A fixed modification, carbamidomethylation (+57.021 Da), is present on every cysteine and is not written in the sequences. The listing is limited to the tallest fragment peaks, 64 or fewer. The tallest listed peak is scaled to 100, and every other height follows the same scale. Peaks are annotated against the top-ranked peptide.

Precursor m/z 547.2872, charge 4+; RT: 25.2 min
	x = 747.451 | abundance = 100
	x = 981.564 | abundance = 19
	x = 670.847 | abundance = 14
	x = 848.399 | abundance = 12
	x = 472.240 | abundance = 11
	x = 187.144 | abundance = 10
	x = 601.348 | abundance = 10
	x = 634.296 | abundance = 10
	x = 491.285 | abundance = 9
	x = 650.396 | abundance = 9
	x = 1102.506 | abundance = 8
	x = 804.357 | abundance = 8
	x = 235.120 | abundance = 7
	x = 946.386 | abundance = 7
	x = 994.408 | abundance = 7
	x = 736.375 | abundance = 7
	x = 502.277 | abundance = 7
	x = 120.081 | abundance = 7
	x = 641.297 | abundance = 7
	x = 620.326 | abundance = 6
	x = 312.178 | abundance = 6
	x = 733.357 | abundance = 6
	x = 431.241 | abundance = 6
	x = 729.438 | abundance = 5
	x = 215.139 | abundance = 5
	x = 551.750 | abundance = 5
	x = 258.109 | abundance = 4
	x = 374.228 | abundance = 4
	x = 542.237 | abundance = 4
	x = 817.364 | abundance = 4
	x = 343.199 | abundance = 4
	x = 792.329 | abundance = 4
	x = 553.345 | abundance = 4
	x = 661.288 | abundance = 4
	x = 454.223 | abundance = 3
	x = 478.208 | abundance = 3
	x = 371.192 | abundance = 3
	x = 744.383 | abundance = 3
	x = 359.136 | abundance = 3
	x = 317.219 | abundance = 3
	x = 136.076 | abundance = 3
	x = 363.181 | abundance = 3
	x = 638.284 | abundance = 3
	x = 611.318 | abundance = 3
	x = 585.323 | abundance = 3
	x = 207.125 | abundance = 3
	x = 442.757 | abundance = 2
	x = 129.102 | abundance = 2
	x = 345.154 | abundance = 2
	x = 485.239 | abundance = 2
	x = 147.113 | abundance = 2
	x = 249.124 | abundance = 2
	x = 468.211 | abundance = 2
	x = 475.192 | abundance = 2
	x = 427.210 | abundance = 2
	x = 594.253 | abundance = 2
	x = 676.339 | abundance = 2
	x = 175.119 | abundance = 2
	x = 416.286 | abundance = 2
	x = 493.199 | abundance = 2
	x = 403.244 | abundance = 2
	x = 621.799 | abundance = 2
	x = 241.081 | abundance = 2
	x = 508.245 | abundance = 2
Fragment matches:
120.081 immonium F
129.102 y1-H2O
147.113 y1
187.144 a2
207.125 int PH-CO
215.139 b2
235.120 int PH
249.124 int FT
258.109 int QE
317.219 y3
343.199 b3
371.192 int LQE
374.228 y7++
416.286 y4
431.241 int PPHV
442.757 y8++
472.240 b4
485.239 int QEIN
491.285 y9++
502.277 int PPHVA
553.345 y5
585.323 b5
601.348 int PPHVAV
611.318 y11-H2O++
620.326 y11++
650.396 y6
670.847 y12++
744.383 y13++
747.451 y7
981.564 y9
Proposed peptide: TLQEINFTEEPHPPHVAVK - 99%
Matched intensity: 65%; Backbone bonds with an ion: 15 of 18; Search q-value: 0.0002; Source protein: Carbamoyl phosphate synthase arginine-specific large chain, chloroplastic (PPAR00522_LOCUS9383, A0A7S0YCQ4); Position in protein: 843-861; Precursor neutral mass: 2185.120 Da; Residues whose order the peaks leave open: T1-L2, A17-V18

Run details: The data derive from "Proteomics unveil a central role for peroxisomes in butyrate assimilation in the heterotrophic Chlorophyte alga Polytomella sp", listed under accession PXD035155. Derived from Polytomella sp. SAG 198.80. Digestion of the proteins employed trypsin. The peptides were measured on Q Exactive HF.